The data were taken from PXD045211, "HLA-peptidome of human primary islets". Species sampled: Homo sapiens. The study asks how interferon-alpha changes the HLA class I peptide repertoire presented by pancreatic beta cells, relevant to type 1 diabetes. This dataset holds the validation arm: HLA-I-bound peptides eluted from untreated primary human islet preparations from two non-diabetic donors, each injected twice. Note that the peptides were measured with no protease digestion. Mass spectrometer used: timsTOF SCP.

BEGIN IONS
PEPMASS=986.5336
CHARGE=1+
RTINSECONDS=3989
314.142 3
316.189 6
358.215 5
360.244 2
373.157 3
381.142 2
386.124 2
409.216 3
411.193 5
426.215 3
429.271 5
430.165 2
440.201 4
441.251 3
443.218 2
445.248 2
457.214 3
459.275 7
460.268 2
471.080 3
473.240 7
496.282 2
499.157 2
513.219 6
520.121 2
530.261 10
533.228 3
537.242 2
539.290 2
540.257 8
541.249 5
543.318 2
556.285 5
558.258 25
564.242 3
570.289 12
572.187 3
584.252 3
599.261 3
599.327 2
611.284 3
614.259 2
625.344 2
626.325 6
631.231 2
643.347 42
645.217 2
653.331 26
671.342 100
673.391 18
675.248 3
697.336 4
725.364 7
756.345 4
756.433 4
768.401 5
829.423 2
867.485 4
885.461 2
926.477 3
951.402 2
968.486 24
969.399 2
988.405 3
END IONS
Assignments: y3 +PSL (316.189), y4 +L (429.271), y6 +PF (673.391), y8 +PD (885.461), b3 +TPD (314.142), b4 +P (411.193), b5 +F (558.258), b6 +L (671.342), b7 +P (768.401), y8-H2O (867.485), b5-H2O (540.257), b6-H2O (653.331), a5 (530.261), a6 (643.347), p-H2O (968.486), internal PFL (358.215), internal FLPS (445.248), internal PDPF (457.214), internal DPFL (473.240), internal PDPFL (570.289)
Top hit: TPDPFLPSL 99%
Mods: none
Elemental formula: C47H71N9O14
Backbone bonds with an ion: 6 of 8
Source protein: RNA pseudouridylate synthase domain-containing protein 1 (RPUSD1, Q9UJJ7)
Position in protein: 226-234
Species: Homo sapiens
Order not fixed by the main ion series: P2-D3, S8-L9